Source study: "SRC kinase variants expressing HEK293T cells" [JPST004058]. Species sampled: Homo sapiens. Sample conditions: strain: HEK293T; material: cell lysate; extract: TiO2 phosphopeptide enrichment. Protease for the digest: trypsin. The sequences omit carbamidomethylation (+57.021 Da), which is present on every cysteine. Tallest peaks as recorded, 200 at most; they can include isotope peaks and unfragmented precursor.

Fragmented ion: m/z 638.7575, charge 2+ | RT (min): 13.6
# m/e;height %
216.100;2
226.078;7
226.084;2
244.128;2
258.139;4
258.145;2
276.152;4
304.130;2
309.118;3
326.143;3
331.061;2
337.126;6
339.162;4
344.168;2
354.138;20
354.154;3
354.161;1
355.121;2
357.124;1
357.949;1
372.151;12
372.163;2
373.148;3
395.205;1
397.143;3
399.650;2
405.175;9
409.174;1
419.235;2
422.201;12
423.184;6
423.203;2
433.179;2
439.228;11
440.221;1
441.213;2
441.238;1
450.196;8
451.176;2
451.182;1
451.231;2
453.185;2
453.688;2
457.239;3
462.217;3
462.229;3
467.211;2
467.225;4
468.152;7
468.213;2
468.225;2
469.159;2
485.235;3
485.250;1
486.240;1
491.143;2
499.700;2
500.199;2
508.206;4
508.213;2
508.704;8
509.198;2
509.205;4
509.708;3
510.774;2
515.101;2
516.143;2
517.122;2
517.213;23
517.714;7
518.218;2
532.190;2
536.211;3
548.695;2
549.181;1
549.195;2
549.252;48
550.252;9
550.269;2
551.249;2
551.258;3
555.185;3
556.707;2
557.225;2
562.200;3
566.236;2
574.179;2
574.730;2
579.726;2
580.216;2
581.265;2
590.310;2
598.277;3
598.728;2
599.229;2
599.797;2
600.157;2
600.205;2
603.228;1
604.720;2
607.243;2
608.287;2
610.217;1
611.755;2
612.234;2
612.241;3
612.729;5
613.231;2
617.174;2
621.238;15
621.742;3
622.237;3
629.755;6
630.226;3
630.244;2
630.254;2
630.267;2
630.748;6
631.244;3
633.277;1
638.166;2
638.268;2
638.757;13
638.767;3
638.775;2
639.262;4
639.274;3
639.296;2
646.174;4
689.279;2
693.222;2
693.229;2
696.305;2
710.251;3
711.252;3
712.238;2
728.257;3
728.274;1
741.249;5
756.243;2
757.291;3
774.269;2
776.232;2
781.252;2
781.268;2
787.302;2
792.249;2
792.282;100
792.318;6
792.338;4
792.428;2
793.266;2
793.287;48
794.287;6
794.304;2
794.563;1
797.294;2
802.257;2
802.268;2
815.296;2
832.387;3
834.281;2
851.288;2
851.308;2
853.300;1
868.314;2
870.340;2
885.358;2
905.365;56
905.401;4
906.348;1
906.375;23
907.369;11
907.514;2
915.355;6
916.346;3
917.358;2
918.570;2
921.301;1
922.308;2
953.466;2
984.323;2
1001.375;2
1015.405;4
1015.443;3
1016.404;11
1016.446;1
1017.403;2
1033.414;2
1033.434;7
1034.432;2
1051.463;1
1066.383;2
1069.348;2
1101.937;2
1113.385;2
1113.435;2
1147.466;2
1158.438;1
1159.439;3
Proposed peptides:
  ENQIY(ph)SADEK, confident
Modified residues: phosphorylation on Y5; Molecular formula: C50H78N13O24P; Theoretical neutral mass: 1275.5020 Da; Mass error: -1.2 ppm; Share of listed intensity explained: 48%; Bond coverage: 7 of 9; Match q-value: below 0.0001; Order not fixed by the main ion series: A7-D8, E9-K10
Peak labels:
m/z 216.10: a(2)
m/z 226.08: b(2)-H2O
m/z 258.15: y(2)-H2O
m/z 276.15: y(2)
m/z 354.14: b(3)-H2O
m/z 355.12: b(3)-NH3
m/z 372.15: b(3)
m/z 453.19: y(7)(2+)
m/z 453.69: y(7)(2+) iso1
m/z 457.24: a(4)
m/z 462.22: y(4)
m/z 467.23: b(4)-H2O
m/z 468.21: b(4)-NH3
m/z 468.23: b(4)-H2O iso1
m/z 485.24: b(4)
m/z 486.24: b(4) iso1
m/z 508.21: y(8)-H2O(2+)
m/z 508.70: y(8)-NH3(2+)
m/z 509.21: y(8)-NH3(2+) iso1
m/z 509.71: y(8)-NH3(2+) iso2
m/z 517.21: y(8)(2+)
m/z 517.71: y(8)(2+) iso1
m/z 518.22: y(8)(2+) iso2
m/z 549.25: y(5)
m/z 550.25: y(5) iso1
m/z 551.26: y(5) iso2
m/z 629.76: prec-H2O(2+)
m/z 630.24: prec-NH3(2+)
m/z 630.25: prec-H2O(2+) iso1
m/z 638.76: prec(2+)
m/z 639.26: prec(2+) iso1
m/z 710.25: b(5)-H2O
m/z 728.26: b(5)
m/z 774.27: y(6)-H2O
m/z 787.30: a(6)
m/z 792.28: y(6)
m/z 797.29: b(6)-H2O
m/z 815.30: b(6)
m/z 868.31: b(7)-H2O
m/z 905.37: y(7)
m/z 906.38: y(7) iso1
m/z 984.32: b(8)-NH3
m/z 1001.38: b(8)
m/z 1015.41: y(8)-H2O
m/z 1016.40: y(8)-NH3
m/z 1017.40: y(8)-NH3 iso1
m/z 1033.41: y(8)
m/z 1113.39: b(9)-NH3
m/z 1147.47: y(9)